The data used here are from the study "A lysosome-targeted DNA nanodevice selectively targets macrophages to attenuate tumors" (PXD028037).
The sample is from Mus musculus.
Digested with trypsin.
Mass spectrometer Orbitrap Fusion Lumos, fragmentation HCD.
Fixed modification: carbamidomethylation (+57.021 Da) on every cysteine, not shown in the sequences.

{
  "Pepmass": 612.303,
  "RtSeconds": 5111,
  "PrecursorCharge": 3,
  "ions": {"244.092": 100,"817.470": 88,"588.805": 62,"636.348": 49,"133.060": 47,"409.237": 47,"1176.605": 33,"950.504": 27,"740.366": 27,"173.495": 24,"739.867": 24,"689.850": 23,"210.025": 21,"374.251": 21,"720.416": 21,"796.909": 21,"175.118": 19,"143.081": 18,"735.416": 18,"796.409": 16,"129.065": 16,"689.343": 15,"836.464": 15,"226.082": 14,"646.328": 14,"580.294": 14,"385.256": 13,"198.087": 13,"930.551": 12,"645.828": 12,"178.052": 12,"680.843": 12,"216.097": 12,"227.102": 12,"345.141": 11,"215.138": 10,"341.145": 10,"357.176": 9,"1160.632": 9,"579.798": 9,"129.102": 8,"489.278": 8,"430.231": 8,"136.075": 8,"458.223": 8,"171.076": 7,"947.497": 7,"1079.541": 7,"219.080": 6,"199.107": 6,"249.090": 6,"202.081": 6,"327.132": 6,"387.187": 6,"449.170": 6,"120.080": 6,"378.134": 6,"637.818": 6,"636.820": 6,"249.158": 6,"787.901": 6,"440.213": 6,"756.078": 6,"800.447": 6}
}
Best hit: QDLQTLQQDEFLNSR
Certainty: very likely
Other contenders: nothing close
PTMs: none
Calculated monoisotopic mass: 1833.8857 Da
Share of listed intensity explained: 28%
Cleavages seen: 5 of 14
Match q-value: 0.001
Source protein: Aftiphilin (Aftph, Q80WT5)
Species: Mus musculus
Precursor neutral mass: 1833.887 Da
Annotation: 175.118 y(1), 489.278 y(4), 636.348 y(5), 739.867 y(12)²⁺, 796.409 y(13)²⁺, 244.092 b(2), 357.176 b(3), 787.901 y(13)-NH3²⁺, 226.082 b(2)-H2O, 216.097 a(2), 120.080 immonium F, 740.366 y(12)²⁺ M+1, 796.909 y(13)²⁺ M+1
Probably mixed in: AASDIAM(ox)TELPPTHPIR/3 at m/z 612.65, with 143.081 b(2), 345.141 b(4), 385.256 y(3), 458.223 b(5), 720.416 y(6), 817.470 y(7), 930.551 y(8)